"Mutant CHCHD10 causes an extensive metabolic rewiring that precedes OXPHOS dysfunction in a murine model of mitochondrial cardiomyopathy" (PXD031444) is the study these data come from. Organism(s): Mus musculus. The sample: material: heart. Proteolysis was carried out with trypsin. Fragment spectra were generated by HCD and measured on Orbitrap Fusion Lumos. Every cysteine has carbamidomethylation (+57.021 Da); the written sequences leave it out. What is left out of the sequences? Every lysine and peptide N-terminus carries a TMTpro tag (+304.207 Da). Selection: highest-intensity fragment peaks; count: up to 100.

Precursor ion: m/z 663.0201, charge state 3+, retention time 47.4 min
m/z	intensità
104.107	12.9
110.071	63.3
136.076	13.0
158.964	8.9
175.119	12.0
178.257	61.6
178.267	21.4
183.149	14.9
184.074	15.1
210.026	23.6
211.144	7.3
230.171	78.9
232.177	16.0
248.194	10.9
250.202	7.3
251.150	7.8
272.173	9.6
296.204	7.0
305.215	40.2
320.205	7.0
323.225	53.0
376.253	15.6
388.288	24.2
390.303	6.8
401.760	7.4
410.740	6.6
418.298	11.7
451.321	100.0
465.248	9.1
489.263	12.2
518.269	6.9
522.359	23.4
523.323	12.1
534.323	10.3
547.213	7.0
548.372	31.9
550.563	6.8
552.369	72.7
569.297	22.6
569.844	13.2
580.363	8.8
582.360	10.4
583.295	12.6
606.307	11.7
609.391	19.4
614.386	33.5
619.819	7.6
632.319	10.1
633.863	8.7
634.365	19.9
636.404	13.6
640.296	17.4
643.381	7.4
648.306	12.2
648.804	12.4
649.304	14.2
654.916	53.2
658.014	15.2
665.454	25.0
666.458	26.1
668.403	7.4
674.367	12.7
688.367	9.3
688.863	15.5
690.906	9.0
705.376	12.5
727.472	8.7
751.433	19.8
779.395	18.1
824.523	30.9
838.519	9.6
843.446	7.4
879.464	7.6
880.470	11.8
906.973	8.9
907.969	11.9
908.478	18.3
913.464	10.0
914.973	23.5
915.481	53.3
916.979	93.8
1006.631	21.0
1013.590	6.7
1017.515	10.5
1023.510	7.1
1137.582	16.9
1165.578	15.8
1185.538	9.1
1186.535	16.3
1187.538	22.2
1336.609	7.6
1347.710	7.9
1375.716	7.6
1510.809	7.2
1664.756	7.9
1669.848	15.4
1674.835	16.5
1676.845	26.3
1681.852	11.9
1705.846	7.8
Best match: AFIDCCNHITK (prob. 99%)
Theoretical neutral mass: 1986.0312 Da | Precursor mass error: +3.6 ppm | Bond coverage: 8 of 10 | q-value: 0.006
Fragment assignments: 110.071 = imm(H), 305.215 = tag ion, 376.253 = b1, 401.760 = y4^2, 451.321 = y1, 523.323 = b2, 552.369 = y2, 636.404 = b3, 665.454 = y3, 751.433 = b4, 1185.538 = b7
Probable co-eluting peptide: CIRNEGMPIYK [z=3] - 614.386 = y2, 727.472 = y3, 824.523 = y4, 1165.578 = b7, 1375.716 = b9